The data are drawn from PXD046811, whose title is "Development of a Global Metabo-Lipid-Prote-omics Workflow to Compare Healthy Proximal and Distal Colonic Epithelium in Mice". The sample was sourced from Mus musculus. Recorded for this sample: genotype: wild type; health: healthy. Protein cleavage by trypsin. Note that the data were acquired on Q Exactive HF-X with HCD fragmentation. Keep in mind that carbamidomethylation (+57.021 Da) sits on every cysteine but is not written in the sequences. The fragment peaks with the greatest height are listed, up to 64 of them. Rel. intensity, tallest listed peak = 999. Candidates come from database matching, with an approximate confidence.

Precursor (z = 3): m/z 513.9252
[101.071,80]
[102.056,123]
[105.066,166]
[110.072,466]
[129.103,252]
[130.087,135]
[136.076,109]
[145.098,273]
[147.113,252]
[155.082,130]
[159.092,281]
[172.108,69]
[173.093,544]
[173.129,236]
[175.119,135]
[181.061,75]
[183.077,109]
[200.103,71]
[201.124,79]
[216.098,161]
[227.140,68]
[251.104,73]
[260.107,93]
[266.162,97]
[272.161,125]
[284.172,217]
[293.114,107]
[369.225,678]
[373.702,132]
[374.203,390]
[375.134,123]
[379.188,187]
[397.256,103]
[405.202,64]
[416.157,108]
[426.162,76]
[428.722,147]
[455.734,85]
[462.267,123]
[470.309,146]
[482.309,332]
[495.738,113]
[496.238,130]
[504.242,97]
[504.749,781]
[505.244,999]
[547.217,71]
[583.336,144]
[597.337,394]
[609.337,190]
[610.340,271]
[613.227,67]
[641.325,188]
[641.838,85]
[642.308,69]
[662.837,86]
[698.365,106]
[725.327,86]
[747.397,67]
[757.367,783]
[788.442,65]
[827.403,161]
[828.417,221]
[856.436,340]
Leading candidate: no reliable match